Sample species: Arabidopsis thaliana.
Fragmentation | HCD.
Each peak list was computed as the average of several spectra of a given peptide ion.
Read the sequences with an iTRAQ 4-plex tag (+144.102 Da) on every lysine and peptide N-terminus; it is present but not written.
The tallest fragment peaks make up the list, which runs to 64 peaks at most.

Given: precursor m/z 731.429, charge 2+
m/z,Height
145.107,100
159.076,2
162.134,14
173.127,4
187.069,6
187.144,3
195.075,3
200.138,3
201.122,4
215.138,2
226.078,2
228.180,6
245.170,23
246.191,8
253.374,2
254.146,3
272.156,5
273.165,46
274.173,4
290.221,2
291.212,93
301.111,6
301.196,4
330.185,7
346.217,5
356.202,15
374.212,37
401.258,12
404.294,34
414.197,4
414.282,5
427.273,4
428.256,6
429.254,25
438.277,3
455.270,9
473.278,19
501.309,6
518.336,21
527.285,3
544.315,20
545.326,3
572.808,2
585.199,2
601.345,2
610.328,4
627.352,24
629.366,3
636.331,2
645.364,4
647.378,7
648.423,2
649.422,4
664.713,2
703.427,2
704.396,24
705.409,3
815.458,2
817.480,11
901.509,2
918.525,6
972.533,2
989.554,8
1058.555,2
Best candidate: QTVATLGENIK, probability 0.99
Modifications: only the fixed ones
Molecular formula: C58[13C]6H112N16[15N]2O20
Explained intensity: 82%
Bond coverage: 10 of 10
Protein match: Polyprotein of EF-Ts, chloroplastic (PETs, Q9SZD6)
Taxon: Arabidopsis thaliana
Fragment ions: 145.107 (cleaved tag); 159.076 (int(GE-CO)); 173.127 (int(TV-CO)); 187.069 (int(GE)); 187.144 (int(TL-CO)); 201.122 (int(TV)); 215.138 (int(TL)); 245.170 (a1); 254.146 (int(TVA-H2O)); 272.156 (int(TVA)); 273.165 (b1); 274.173 (b1 isotope); 291.212 (y1); 301.111 (int(GEN)); 346.217 (a2); 356.202 (b2-H2O); 374.212 (b2); 404.294 (y2); 414.197 (int(LGEN)); 455.270 (b3-H2O); 473.278 (b3); 501.309 (y3-NH3); 518.336 (y3); 527.285 (b4-NH3); 544.315 (b4); 545.326 (b4 isotope); 627.352 (b5-H2O); 629.366 (y4-H2O); 645.364 (b5); 647.378 (y4); 704.396 (y5); 705.409 (y5 isotope); 815.458 (b7); 817.480 (y6); 901.509 (y7-NH3); 918.525 (y7); 972.533 (y8-NH3); 989.554 (y8); 1058.555 (b9)